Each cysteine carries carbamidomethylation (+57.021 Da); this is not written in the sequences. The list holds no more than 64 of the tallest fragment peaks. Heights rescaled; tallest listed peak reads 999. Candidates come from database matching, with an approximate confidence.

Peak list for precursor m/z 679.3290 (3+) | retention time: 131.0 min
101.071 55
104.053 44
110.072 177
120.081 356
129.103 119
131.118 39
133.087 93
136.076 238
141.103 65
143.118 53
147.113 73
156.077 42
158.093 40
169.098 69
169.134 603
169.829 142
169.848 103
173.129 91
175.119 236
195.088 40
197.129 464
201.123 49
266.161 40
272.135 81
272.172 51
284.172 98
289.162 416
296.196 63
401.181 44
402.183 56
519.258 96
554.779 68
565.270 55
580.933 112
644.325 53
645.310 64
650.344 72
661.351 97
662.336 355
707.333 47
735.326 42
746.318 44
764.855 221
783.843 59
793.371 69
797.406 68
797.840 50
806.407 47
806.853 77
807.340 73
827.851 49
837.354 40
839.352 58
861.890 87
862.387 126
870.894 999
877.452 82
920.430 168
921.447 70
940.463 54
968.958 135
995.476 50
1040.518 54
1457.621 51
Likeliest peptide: VPVPDDRFDFLCQYHK
ID confidence: 99%
Formula: C93H134N24O26S | Calculated monoisotopic mass: 2034.9622 Da | Mass error: +1.5 ppm | Matched intensity: 56% | Bonds covered: 8 of 15 | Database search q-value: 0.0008 | From protein: Obg-like ATPase 1 (OLA1, Q5ZM25) | Location: 64-79 | Taxon: Gallus gallus | Observed mass: 2034.965 Da | Order not shown by the fragments: P4-D5, D6-D9, F10-L11, C12-Y14
Peak assignments: 147.113: y1, 284.172: y2, 735.326: y5, 995.476: y7, 764.855: y11^2, 870.894: y13^2, 580.933: y13^3, 920.430: y14^2, 968.958: y15^2, 197.129: b2, 296.196: b3, 129.103: y1-H2O, 266.161: y2-H2O, 861.890: y13-H2O^2, 862.387: y13-NH3^2, 169.134: a2, 272.135: int. DR, 402.183: int. LCQ, 101.071: imm Q, 110.072: imm H, 120.081: imm F, 136.076: imm Y

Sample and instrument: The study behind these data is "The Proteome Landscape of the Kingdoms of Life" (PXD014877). Recorded for this sample: organism: Gallus gallus; fraction: high-pH fraction 7. Proteins were subjected to digestion with trypsin. Instrument: Q Exactive, HCD.